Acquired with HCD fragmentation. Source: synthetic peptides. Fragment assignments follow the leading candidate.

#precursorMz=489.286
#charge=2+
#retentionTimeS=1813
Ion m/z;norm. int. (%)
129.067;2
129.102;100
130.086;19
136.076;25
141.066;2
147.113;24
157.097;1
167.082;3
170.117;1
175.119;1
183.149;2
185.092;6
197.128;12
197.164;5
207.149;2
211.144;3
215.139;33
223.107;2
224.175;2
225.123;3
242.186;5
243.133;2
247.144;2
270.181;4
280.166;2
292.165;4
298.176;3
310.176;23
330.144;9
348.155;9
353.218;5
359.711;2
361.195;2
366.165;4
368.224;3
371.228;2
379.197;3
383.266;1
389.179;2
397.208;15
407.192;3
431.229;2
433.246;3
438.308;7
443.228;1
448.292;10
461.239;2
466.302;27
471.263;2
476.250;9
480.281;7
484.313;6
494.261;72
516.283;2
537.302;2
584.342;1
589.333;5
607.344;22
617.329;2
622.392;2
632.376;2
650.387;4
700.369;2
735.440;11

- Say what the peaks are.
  {"y1": 147.11, "y2": 310.18, "y3": 397.21, "y4": 494.26, "y5": 607.34, "y6": 735.44, "y6++": 368.22, "b2": 243.13, "b3": 371.23, "b4": 484.31, "y1-H2O": 129.10, "y1-NH3": 130.09, "y2-H2O": 292.17, "y3-H2O": 379.20, "y4-H2O": 476.25, "y5-H2O": 589.33, "y6-NH3++": 359.71, "b2-H2O": 225.12, "b3-H2O": 353.22, "b4-H2O": 466.30, "b6-H2O": 650.39, "a2": 215.14, "precursor-H2O++": 480.28, "internal PS-CO": 157.10, "internal PS-H2O": 167.08, "internal LP-CO": 183.15, "internal PS": 185.09, "internal LP": 211.14, "internal LK": 242.19, "internal LPS-H2O": 280.17, "internal LPS": 298.18, "internal PSY-H2O": 330.14, "internal PSY": 348.16, "internal LPSY": 461.24, "imm. Y": 136.08}

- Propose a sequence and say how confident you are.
  ELKLPSYK, 99%

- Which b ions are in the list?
  b2, b3 and b4.

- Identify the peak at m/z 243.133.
  m/z 243.133 is due to b2, that is, the first 2 residues (EL), charge 1+.

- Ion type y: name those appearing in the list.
  y1, y2, y3, y4, y5 and y6.